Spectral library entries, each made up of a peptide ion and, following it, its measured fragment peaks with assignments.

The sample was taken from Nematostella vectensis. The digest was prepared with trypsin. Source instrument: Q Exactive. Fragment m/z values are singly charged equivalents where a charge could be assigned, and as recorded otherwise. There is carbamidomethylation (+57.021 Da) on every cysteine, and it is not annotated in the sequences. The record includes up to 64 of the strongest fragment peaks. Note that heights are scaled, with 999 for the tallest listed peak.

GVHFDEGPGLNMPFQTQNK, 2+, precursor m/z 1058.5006
230.113 21 int QT | 244.127 34 y(2)-NH3 | 245.127 21 int PF | 257.137 49 int HF-CO | 261.154 196 y(2)
276.145 246 b(3)-H2O | 285.134 85 int HF | 294.156 480 b(3) | 302.096 36 int DEG | 335.190 35
352.197 25 | 371.202 54 y(3)-H2O | 372.185 61 y(3)-NH3 | 373.187 81 int PFQ | 389.210 46 y(3)
400.159 56 int HFD | 413.229 65 a(4) | 415.182 82 | 441.223 129 b(4) | 490.262 204 y(4)
498.251 38 | 529.200 49 int HFDE | 538.237 26 b(5)-H2O | 556.250 234 b(5) | 562.251 67 b(11)^2+
601.286 78 y(5)-NH3 | 618.313 59 y(5) | 645.316 35 | 657.293 56 a(6) | 685.292 232 b(6)
716.323 33 | 725.307 41 | 742.310 190 b(7) | 815.420 37 | 844.420 36 y(7)-H2O
845.415 66 y(7)-NH3 | 862.441 583 y(7) | 896.378 68 b(9) | 980.459 87 y(17)^2+ | 993.482 92 y(8)
994.465 37 | 1009.477 163 b(10) | 1040.962 84 | 1090.486 33 y(9)-NH3 | 1107.514 161 y(9)
1123.517 101 b(11) | 1124.502 55 | 1254.556 289 b(12) | 1256.547 42 | 1318.708 33
1374.682 239 y(12) | 1376.667 22 | 1431.696 154 y(13) | 1446.665 21 | 1498.653 53 b(14)
1560.719 83 y(14) | 1626.716 80 b(15) | 1675.787 70 y(15) | 1676.741 60 | 1822.855 63 y(16)
1823.811 53 | 1942.858 71 y(17)-NH3 | 2097.962 199 | 2116.981 999
P(correct): 99%

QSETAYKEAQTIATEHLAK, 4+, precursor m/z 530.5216
147.113 77 y(1) | 157.061 55 | 175.119 19 | 187.145 116 | 191.118 171
197.128 52 | 199.071 31 b(2)-NH3 | 199.180 32 | 215.139 78 | 218.148 30 y(2)
219.113 125 | 220.075 69 | 231.097 44 | 239.000 20 | 248.070 47
251.151 37 | 305.091 19 | 326.171 61 | 331.233 29 y(3) | 332.197 43
344.180 50 | 345.214 210 | 349.694 37 y(6)^2+ | 382.190 137 | 388.231 19
411.150 51 | 429.162 34 b(4)-NH3 | 458.295 40 | 468.291 57 y(4) | 482.188 42
489.286 157 | 496.279 33 | 499.213 46 b(5)-H2O | 524.285 31 | 540.275 29
552.277 100 | 558.289 41 | 596.362 28 | 597.340 61 y(5) | 601.284 79
601.776 45 | 602.364 160 | 623.316 43 | 662.273 94 b(6)-H2O | 684.209 41
698.382 155 y(6) | 715.448 128 | 727.396 90 | 751.410 40 y(7)-H2O | 755.276 37
769.419 469 y(7) | 812.301 266 | 834.461 44 | 840.480 202 | 844.488 247
882.501 42 y(8) | 899.337 226 | 945.539 95 | 987.551 28 | 1042.348 353
1058.593 177 | 1059.365 999 | 1219.561 29 b(11)-H2O | 1774.928 19 y(16)
P(correct): 99%